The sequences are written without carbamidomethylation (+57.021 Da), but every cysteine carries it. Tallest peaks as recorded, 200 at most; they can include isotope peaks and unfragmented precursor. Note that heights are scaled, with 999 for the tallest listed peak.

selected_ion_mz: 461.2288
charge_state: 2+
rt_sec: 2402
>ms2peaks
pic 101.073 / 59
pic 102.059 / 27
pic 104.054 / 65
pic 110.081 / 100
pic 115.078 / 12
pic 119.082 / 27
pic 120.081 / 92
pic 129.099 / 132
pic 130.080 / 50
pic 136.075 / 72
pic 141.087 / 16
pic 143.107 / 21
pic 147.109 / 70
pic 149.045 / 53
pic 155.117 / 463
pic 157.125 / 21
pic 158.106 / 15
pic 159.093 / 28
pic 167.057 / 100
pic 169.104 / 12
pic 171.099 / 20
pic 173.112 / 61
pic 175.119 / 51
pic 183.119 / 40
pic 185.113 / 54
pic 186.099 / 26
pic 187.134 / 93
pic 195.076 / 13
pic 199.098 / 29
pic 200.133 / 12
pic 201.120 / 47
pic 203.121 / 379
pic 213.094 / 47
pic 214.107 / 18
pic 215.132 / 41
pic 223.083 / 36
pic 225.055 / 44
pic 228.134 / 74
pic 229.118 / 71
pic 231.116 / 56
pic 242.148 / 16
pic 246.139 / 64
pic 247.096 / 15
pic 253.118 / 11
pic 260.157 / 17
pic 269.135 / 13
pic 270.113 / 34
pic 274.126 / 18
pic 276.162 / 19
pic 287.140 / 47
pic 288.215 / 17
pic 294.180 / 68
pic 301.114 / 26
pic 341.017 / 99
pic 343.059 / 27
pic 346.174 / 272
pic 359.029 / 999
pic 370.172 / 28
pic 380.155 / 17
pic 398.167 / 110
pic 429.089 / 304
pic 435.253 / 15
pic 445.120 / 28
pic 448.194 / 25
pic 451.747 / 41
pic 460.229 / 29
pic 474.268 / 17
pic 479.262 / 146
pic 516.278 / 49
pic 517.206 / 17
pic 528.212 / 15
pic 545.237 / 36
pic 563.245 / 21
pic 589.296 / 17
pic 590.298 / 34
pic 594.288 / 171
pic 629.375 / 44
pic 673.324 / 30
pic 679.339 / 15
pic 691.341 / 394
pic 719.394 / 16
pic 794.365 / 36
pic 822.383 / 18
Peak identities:
- y2 +FK, 294.18
- y4 +GQ, 479.26
- y5 +D, 594.29
- y6 +P, 691.34
- y6²⁺, 346.17
- y7 +M, 822.38
- b2 +VM, 231.12
- y6-H2O, 673.32
- a2, 203.12
- internal-DGQ, 301.11
- internal-PDGQ, 398.17
- internal-PDGQF, 545.24
- imm. M, 104.05
- imm. F, 120.08
Suggested sequence: VMPDGQFK
ID confidence: almost certain, 99%
Also possible: none close
Mods: none | Calculated mass: 920.4426 Da | Precursor mass error: +0.5 ppm | Cleavages seen: 5 of 7 | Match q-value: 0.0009 | Protein match: Peroxiredoxin-1 (PRDX1, Q06830) | Position in protein: 20-27 | Observed mass: 920.443 Da | Peptide ends: one end was not made by the enzyme

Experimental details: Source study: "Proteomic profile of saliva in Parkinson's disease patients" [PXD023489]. Taxon: Homo sapiens. Sample details: material: saliva. The enzyme used for digestion was trypsin. The peptides were measured on Q Exactive.